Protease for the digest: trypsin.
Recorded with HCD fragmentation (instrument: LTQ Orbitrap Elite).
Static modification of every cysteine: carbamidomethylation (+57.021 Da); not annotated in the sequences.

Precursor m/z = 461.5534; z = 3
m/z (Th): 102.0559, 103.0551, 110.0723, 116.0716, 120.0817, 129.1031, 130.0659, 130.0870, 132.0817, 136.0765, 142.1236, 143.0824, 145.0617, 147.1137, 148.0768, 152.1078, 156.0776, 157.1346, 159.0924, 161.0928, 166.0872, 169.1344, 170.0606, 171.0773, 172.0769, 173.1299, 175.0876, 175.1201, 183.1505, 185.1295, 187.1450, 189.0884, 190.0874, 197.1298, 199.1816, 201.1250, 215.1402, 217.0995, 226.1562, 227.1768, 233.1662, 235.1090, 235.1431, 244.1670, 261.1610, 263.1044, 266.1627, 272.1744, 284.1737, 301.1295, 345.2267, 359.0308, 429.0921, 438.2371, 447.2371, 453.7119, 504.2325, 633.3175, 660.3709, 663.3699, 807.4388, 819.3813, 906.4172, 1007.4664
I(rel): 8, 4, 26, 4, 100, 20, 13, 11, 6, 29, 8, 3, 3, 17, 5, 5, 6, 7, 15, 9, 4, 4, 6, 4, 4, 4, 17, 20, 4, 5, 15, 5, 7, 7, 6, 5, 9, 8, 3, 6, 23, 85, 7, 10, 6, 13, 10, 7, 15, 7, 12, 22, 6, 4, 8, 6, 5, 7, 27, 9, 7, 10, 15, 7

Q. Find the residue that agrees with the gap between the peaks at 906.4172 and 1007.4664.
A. The peaks are 101.0492 apart, matching threonine (T) with residue mass 101.0477.

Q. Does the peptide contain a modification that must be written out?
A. No reportable modification.

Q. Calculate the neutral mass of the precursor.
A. First m/z − 1.00728, then × 3: 1381.638 Da.

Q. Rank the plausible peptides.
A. DFLTSGEWYHK
Match probability: 99%

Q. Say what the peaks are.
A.
102.06	imm. E
110.07	imm. H
120.08	imm. F
129.10	y1-H2O+
130.09	y1-NH3+
136.08	imm. Y
145.06	int. SG
147.11	y1+
159.09	imm. W
161.09	int. TS-CO
171.08	int. TS-H2O
187.15	int. LT-CO
189.09	int. TS
197.13	int. LT-H2O
215.14	int. LT
233.17	int. FL-CO
235.11	a2+
261.16	int. FL
263.10	b2+
266.16	y2-H2O+
284.17	y2+
301.13	int. YH
447.24	y3+
453.71	y7++
504.23	y8++
633.32	y4+
819.38	y6+
906.42	y7+
1007.47	y8+

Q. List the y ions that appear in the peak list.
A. y1, y2, y3, y4, y6, y7 and y8.

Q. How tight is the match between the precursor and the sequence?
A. The computed m/z is 461.5507; the error is therefore +5.9 ppm.